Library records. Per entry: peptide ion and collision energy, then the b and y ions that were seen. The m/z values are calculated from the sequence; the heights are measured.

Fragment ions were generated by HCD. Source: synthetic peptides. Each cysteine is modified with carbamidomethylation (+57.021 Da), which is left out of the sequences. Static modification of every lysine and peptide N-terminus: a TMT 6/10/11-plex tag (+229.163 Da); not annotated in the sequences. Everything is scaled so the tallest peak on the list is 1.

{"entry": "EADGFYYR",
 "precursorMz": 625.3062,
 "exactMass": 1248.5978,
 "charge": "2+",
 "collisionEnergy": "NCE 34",
 "peakList": [[175.119,0.550,"y1"],[338.182,0.060,"y2"],[359.213,0.210,"b1"],[430.250,0.090,"b2"],[501.246,0.040,"y3"],[545.277,0.870,"b3"],[602.298,0.230,"b4"],[705.336,1.000,"y5"],[749.367,0.570,"b5"],[820.362,0.070,"y6"],[891.400,0.200,"y7"],[912.430,0.450,"b6"],[1075.493,0.140,"b7"]]}

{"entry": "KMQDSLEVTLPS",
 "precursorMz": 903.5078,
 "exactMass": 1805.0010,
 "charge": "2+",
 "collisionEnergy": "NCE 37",
 "peakList": [[203.103,0.450,"y2"],[316.187,0.020,"y3"],[581.339,0.290,"b6++"],[587.428,0.070,"b1"],[645.860,1.000,"b7++"],[695.394,0.190,"b8++"],[718.469,0.020,"b2"],[745.918,0.060,"b9++"],[846.527,0.020,"b3"],[961.554,0.070,"b4"],[1048.586,0.030,"b5"],[1161.670,0.030,"b6"],[1290.713,0.060,"b7"],[1389.781,0.020,"b8"]]}

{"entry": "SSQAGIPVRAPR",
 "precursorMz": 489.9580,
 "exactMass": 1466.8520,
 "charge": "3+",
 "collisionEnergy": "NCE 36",
 "peakList": [[175.119,0.190,"y1"],[250.159,0.010,"y4++"],[272.172,0.060,"y2"],[317.202,0.040,"b1"],[343.209,0.090,"y3"],[348.219,0.260,"y6++"],[404.234,0.050,"b2"],[404.761,0.030,"y7++"],[433.272,0.040,"y8++"],[468.791,0.040,"y9++"],[499.310,0.020,"y4"],[532.293,0.300,"b3"],[532.820,0.030,"y10++"],[563.333,0.060,"b9++"],[576.336,0.130,"y11++"],[598.378,0.020,"y5"],[598.851,0.020,"b10++"],[603.330,0.130,"b4"],[647.377,0.100,"b11++"],[660.351,1.000,"b5"],[695.431,0.220,"y6"],[773.435,0.200,"b6"],[808.515,0.010,"y7"],[865.537,0.030,"y8"],[936.574,0.020,"y9"]]}

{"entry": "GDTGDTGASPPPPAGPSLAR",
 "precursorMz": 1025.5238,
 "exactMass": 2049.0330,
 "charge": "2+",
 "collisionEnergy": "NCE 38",
 "peakList": [[175.119,0.260,"y1"],[246.156,0.050,"y2"],[287.192,0.120,"b1"],[359.240,0.040,"y3"],[402.219,0.750,"b2"],[446.272,0.020,"y4"],[481.775,0.040,"y10++"],[503.266,0.140,"b3"],[530.301,0.030,"y11++"],[543.325,0.120,"y5"],[560.288,0.100,"b4"],[600.346,0.160,"y6"],[671.383,0.050,"y7"],[675.315,1.000,"b5"],[768.436,0.200,"y8"],[776.362,0.140,"b6"],[833.384,0.280,"b7"],[865.489,0.340,"y9"],[904.421,0.400,"b8"],[962.542,0.370,"y10"],[991.453,0.600,"b9"],[1059.595,0.910,"y11"],[1088.506,0.080,"b10"],[1146.627,0.220,"y12"],[1185.558,0.040,"b11"],[1217.664,0.060,"y13"],[1274.685,0.130,"y14"],[1375.733,0.300,"y15"],[1450.701,0.010,"b14"],[1490.760,0.020,"y16"],[1547.781,0.040,"y17"],[1604.775,0.010,"b16"],[1648.829,0.080,"y18"]]}

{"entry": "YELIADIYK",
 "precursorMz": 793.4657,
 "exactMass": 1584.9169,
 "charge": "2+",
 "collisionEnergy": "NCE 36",
 "peakList": [[376.276,0.500,"y1"],[393.234,0.320,"b1"],[522.276,0.800,"b2"],[539.339,0.430,"y2"],[635.360,0.700,"b3"],[652.423,0.730,"y3"],[748.444,0.550,"b4"],[767.450,0.330,"y4"],[819.481,0.240,"b5"],[838.487,0.590,"y5"],[934.508,1.000,"b6"],[951.571,0.340,"y6"],[1047.592,0.270,"b7"],[1064.655,0.250,"y7"],[1193.698,0.210,"y8"],[1210.656,0.110,"b8"]]}

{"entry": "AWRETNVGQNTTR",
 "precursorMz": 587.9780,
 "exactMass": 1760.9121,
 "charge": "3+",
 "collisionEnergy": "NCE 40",
 "peakList": [[175.119,1.000,"y1"],[276.167,0.110,"y2"],[301.207,0.230,"b1"],[322.198,0.130,"b3++"],[377.214,0.080,"y3"],[386.719,0.020,"b4++"],[487.287,0.220,"b2"],[491.257,0.160,"y4"],[494.264,0.290,"b6++"],[543.798,0.140,"b7++"],[572.309,0.310,"b8++"],[619.316,0.120,"y5"],[636.338,0.390,"b9++"],[676.337,0.780,"y6"],[693.360,0.250,"b10++"],[731.363,0.110,"y12++"],[743.884,0.050,"b11++"],[775.406,0.240,"y7"],[794.407,0.120,"b12++"],[889.449,0.190,"y8"],[987.521,0.080,"b6"],[990.496,0.160,"y9"],[1086.589,0.040,"b7"],[1119.539,0.210,"y10"],[1143.611,0.050,"b8"],[1385.712,0.030,"b10"]]}

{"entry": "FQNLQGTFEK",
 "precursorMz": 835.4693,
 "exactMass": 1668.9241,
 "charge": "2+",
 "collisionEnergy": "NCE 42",
 "peakList": [[376.276,0.690,"y1"],[377.239,1.000,"b1"],[505.297,0.870,"b2"],[619.340,0.810,"b3"],[652.387,0.170,"y3"],[732.424,0.230,"b4"],[753.434,0.070,"y4"],[810.456,0.200,"y5"],[860.483,0.140,"b5"],[917.504,0.080,"b6"],[938.514,0.060,"y6"],[1018.552,0.060,"b7"],[1051.599,0.030,"y7"],[1165.641,0.030,"y8"],[1294.663,0.020,"b9"]]}

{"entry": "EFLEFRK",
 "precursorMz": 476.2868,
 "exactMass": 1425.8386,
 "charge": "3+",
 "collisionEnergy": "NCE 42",
 "peakList": [[266.692,0.030,"y2++"],[340.226,0.830,"y3++"],[359.213,0.760,"b1"],[376.276,0.680,"y1"],[404.748,0.020,"y4++"],[461.290,0.040,"y5++"],[506.281,1.000,"b2"],[526.292,0.040,"b6++"],[532.377,0.010,"y2"],[534.824,0.180,"y6++"],[619.365,0.480,"b3"],[679.445,0.020,"y3"],[748.408,0.400,"b4"],[808.488,0.020,"y4"],[895.476,0.050,"b5"]]}

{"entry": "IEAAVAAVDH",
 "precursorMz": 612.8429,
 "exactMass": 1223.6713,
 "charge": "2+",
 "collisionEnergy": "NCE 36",
 "peakList": [[156.077,1.000,"y1"],[271.104,0.540,"y2"],[343.254,0.120,"b1"],[370.172,0.090,"y3"],[441.209,0.060,"y4"],[472.297,0.140,"b2"],[512.246,0.040,"y5"],[543.334,0.190,"b3"],[614.371,0.530,"b4"],[713.440,0.490,"b5"],[784.477,0.460,"b6"],[855.514,0.380,"b7"],[882.432,0.010,"y9"],[954.582,0.070,"b8"],[1069.609,0.140,"b9"]]}

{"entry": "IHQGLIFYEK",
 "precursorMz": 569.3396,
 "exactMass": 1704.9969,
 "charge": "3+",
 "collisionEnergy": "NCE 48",
 "peakList": [[240.660,0.150,"b2++"],[253.163,0.030,"y2++"],[304.690,0.500,"b3++"],[333.200,1.000,"b4++"],[343.254,0.470,"b1"],[376.276,0.310,"y1"],[389.742,0.050,"b5++"],[408.229,0.020,"y4++"],[480.313,0.660,"b2"],[505.318,0.270,"y2"],[608.372,0.110,"b3"],[665.393,0.240,"b4"],[668.382,0.170,"y3"],[778.477,0.060,"b5"],[815.450,0.080,"y4"],[928.534,0.010,"y5"]]}

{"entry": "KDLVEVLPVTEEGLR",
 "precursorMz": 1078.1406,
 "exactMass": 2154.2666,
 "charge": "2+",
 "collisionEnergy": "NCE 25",
 "peakList": [[175.119,0.280,"y1"],[345.224,0.550,"y3"],[474.267,0.280,"y4"],[587.428,0.360,"b1"],[702.455,1.000,"b2"],[704.357,0.110,"y6"],[815.539,0.210,"b3"],[900.479,0.510,"y8"],[914.608,0.200,"b4"],[934.543,0.070,"b13++"],[991.085,0.110,"b14++"],[1013.563,0.290,"y9"],[1043.650,0.390,"b5"],[1112.631,0.300,"y10"],[1142.719,0.280,"b6"],[1241.674,0.260,"y11"],[1255.803,0.690,"b7"],[1340.742,0.180,"y12"],[1453.826,0.540,"y13"],[1568.853,0.180,"y14"],[1811.057,0.210,"b12"]]}